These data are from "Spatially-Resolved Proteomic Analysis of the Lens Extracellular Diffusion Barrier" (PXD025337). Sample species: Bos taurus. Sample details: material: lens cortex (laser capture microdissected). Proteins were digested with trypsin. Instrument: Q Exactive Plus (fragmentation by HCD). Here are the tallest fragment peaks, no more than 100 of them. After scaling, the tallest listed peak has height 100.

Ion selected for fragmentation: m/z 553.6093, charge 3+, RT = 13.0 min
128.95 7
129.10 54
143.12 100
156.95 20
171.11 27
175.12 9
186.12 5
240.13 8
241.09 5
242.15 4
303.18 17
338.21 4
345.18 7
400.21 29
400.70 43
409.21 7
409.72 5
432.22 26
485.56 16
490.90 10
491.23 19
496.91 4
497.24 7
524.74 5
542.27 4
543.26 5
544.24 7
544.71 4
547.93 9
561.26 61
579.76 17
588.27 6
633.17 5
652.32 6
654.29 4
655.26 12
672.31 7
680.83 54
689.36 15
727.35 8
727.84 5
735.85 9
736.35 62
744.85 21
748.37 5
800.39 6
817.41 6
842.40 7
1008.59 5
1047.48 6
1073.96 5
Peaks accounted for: 143.12 = a2+, 171.11 = b2+, 175.12 = y1+, 186.12 = int(GK), 242.15 = int(LQ), 303.18 = y3+, 345.18 = y6++, 400.21 = y7-H2O++, 400.70 = y7-NH3++, 409.21 = y7++, 432.22 = y4+, 496.91 = y13+++, 497.24 = y13+++ 13C, 543.26 = y5-H2O+, 544.24 = y5-NH3+, 547.93 = precursor-NH3+++, 561.26 = y5+, 579.76 = y10-NH3++, 588.27 = y10++, 652.32 = y11++, 672.31 = y12-NH3++, 680.83 = y12++, 689.36 = y6+, 735.85 = y13-H2O++, 736.35 = y13-NH3++, 744.85 = y13++, 800.39 = y7-NH3+, 817.41 = y7+, 842.40 = b8+, 1047.48 = y9+
Candidates, best first:
1. GLQGKQDDQKEEGAR [confident]
PTMs: none | Elemental formula: C66H111N23O27 | Mass error: +2.5 ppm | Intensity explained: 74% | Protein: Filensin (BFSP1, Q06002) | Location: 645-659 | Species: Bos taurus | Stretches of unproven order: G1-L2, G13-A14